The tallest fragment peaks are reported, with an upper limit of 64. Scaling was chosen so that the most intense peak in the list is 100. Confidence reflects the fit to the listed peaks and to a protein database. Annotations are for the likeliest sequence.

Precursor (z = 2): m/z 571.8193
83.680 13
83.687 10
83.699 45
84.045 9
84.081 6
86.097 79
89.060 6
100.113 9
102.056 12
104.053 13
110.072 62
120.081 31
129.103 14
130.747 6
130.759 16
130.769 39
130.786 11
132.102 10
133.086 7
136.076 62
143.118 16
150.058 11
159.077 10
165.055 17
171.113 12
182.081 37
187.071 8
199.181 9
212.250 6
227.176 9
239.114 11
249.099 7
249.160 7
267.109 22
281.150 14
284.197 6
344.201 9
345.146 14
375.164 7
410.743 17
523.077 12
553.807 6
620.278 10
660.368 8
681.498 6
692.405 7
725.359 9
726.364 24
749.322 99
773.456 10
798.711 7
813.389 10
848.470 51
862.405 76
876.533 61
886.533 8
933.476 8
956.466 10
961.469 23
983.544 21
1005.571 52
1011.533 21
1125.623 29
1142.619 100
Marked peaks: y1 +L = 132.102; y5 = 692.405; y7 +AL = 876.533; y8 +E = 1005.571; b2 +HE = 267.109; b7 = 848.470; b8 +Y = 1011.533; b2-H2O = 249.099; a2 = 239.114; a8 = 983.544; imm E-H2O = 84.045; imm L/I = 86.097; imm E = 102.056; imm H = 110.072; imm Y = 136.076
Match: HEALRQIYL
Confidence: near certain, 99%
Mods: none | Formula: C52H83N15O14 | Error: -0.3 ppm | From protein: Carnitine O-palmitoyltransferase 1, liver isoform (CPT1A, P50416) | Residues: 25-33 | Species: Homo sapiens | Residues the ladder does not order: A3-L4, R5-I7

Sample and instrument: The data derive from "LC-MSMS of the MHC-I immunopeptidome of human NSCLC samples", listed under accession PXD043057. The sample analysed here came from Homo sapiens. The sample: material: lung tumor tissue; clinical group: non-small cell lung carcinoma; extract: MHC class I immunoprecipitation (W6/32), eluted peptides. No enzymatic digestion preceded the measurement of these peptides. The instrument used was orbitrap.